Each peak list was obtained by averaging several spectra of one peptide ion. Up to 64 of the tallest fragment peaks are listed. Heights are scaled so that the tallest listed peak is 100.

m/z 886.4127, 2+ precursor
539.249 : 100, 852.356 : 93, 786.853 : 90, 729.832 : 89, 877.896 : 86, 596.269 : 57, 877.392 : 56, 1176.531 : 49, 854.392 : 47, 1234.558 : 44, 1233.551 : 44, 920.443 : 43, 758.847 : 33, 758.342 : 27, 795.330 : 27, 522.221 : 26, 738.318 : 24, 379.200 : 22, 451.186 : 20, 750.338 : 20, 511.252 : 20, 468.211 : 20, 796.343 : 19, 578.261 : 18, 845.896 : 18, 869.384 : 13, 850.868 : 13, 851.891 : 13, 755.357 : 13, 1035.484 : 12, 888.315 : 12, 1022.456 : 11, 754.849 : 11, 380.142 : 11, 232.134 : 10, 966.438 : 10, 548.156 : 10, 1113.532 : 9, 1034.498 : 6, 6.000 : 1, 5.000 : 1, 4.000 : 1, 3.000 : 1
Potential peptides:
1. AQGGPGAGPGGLGGPM[Oxidation]DFGR | secure
Modifications: oxidation on M16; Formula: C74H114N24O25S; Share of listed intensity explained: 92%; Bonds covered: 13 of 19; Residues the ladder does not order: P5-G6, P9-G10, G11-L12, P15-D17, G19-R20
Explained peaks:
539.249 : 100 = b7+, 852.356 : 93 = y8+, 786.853 : 90 = y18++, 729.832 : 89 = y16++, 877.896 : 86 = precursor-NH3++, 596.269 : 57 = b8+, 877.392 : 56 = precursor-H2O++, 1176.531 : 49 = y12+, 854.392 : 47 = precursor-CH4SO++, 1234.558 : 44 = y13+ M+1, 1233.551 : 44 = y13+, 920.443 : 43 = b12+, 758.847 : 33 = y17++ M+1, 758.342 : 27 = y17++, 795.330 : 27 = y7+, 522.221 : 26 = b7-NH3+, 738.318 : 24 = y6+, 379.200 : 22 = y3+, 451.186 : 20 = b6-NH3+, 750.338 : 20 = b10+, 511.252 : 20 = a7+, 468.211 : 20 = b6+, 796.343 : 19 = y7+ M+1, 578.261 : 18 = b8-H2O+, 845.896 : 18 = ?, 869.384 : 13 = ?, 850.868 : 13 = y19++, 851.891 : 13 = ?, 755.357 : 13 = y18-CH4SO++ M+1, 1035.484 : 12 = ?, 888.315 : 12 = ?, 1022.456 : 11 = y10+, 754.849 : 11 = y18-CH4SO++, 380.142 : 11 = ?, 232.134 : 10 = y2+, 966.438 : 10 = ?, 548.156 : 10 = ?, 1113.532 : 9 = b15-H2O+, 1034.498 : 6 = b14+, 6.000 : 1 = ?, 5.000 : 1 = ?, 4.000 : 1 = ?, 3.000 : 1 = ?

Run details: Sample source (organism): Zea mays. Peptides were fragmented with CID.